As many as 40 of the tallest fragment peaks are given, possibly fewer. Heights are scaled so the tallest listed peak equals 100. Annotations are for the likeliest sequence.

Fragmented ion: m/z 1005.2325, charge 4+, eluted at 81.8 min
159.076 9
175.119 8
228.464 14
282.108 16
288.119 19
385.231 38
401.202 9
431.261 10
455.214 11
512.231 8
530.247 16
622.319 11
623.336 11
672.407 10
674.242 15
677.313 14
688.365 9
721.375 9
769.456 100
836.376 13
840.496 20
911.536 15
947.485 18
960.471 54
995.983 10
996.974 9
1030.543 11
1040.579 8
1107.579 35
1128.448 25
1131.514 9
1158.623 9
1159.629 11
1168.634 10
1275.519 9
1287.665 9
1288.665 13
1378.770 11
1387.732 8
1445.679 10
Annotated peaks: 431.26 = y4; 672.41 = y7 +GAL; 769.46 = y8 +P; 385.23 = y8²⁺; 840.50 = y9 +A; 911.54 = y10 +A; 1040.58 = y11 +E; 1168.63 = y13 +GA; 1378.77 = y15 +PL; 1030.54 = y21²⁺; 1107.58 = y23²⁺ +PG; 159.08 = b2 +SA; 288.12 = b3 +E; 401.20 = b4 +L; 530.25 = b5 +E; 677.31 = b6 +F; 1131.51 = b10; 512.23 = b5-H2O; 455.21 = PLDE internal
Assignment: SAELEFPLDEPDSMGADPGPPDEKDPLGAEAAPGALGQVK (fairly confident)
Modified residues: none | Elemental formula: C174H269N43O64S | Mass error: +4.3 ppm | Explained intensity: 56% | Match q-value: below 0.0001 | From protein: Microprocessor complex subunit DGCR8 (DGCR8, Q8WYQ5) | Measured neutral mass: 4016.901 Da | Residues the ladder does not order: S1-A2, P7-E10, P11-D17, P18-G19, P20-D25, P26-L27, G28-A29, G34-L36, G37-K40

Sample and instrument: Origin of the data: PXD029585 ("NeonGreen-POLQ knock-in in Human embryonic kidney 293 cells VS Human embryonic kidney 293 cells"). The sample comes from Homo sapiens. Conditions of this sample: strain: HEK-293T; material: nuclear extract; extract: mNeonGreen-Trap immunoprecipitation. Digested with trypsin. Run on Orbitrap Exploris 480, fragmented with HCD.